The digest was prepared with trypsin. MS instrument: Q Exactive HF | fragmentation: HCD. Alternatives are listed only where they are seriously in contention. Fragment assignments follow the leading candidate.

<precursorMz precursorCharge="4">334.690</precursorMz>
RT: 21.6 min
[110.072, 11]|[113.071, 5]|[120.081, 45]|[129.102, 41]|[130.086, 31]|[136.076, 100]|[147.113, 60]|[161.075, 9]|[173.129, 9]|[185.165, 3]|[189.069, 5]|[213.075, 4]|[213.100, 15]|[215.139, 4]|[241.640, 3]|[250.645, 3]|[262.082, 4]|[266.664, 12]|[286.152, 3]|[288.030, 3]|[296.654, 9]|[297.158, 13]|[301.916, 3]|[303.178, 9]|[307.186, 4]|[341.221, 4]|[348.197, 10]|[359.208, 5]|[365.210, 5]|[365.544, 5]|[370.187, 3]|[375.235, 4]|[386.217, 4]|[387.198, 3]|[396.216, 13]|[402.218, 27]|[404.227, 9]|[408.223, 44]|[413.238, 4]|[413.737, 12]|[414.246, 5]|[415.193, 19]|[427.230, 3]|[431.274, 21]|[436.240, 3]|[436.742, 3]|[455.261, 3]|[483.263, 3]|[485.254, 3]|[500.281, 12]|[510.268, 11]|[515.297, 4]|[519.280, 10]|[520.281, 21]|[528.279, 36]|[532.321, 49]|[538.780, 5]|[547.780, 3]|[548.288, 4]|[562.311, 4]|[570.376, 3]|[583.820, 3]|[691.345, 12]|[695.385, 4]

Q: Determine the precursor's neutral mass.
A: Neutral mass = 4 × (m/z − 1.00728) = 1334.731 Da.

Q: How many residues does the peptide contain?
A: It contains 10 residues.

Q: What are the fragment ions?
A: 147.113: y(1) | 431.274: y(3) | 532.321: y(4) | 266.664: y(4)²⁺ | 695.385: y(5) | 348.197: y(5)²⁺ | 365.210: y(8)³⁺ | 408.223: y(9)³⁺ | 528.279: b(4) | 129.102: y(1)-H2O | 130.086: y(1)-NH3 | 414.246: y(3)-NH3 | 515.297: y(4)-NH3 | 510.268: b(4)-H2O | 215.139: a(2) | 500.281: a(4) | 286.152: int ER | 386.217: int TQR | 415.193: int ERE | 136.076: Y immonium | 365.544: y(8)³⁺ 13C

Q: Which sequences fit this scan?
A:
1. LERELYTQRK (high)

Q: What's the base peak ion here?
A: The m/z 136.076 peak is Y immonium, meaning the immonium ion of tyrosine.

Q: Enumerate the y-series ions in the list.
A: y1, y3, y4, y5, y8 and y9.